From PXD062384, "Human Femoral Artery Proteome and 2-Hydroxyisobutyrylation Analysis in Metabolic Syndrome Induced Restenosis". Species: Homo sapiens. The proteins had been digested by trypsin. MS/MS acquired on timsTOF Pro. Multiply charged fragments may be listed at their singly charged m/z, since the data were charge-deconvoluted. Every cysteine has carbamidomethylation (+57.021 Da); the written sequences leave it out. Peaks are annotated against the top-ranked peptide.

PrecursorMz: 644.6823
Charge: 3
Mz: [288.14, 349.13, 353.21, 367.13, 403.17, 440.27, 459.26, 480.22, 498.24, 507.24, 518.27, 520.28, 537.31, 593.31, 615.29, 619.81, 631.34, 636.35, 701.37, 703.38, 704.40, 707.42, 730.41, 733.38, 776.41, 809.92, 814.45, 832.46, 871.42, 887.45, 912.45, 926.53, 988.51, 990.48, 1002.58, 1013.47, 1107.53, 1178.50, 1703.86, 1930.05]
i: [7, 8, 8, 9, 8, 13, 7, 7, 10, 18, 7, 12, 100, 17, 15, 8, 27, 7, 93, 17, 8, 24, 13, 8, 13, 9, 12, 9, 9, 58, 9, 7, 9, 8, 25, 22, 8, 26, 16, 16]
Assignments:
y7: 701.37
y8: 887.45
b6: 631.34
y11-NH3(2+): 593.31
b7: 730.41
y9: 988.51
b9-H2O: 926.53
b5: 518.27
y4: 459.26
Proposed peptides:
- VPGTYIVTITWGGQNIGR	0.90
Modifications: none
Calculated monoisotopic mass: 1931.0265 Da
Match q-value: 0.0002
Source protein: Filamin-A (FLNA, P21333)
Neutral mass: 1931.025 Da
Cleavage: one end was not made by the enzyme
Residues whose order the peaks leave open: V1-Y5, T8-I9, G12-Q14, N15-R18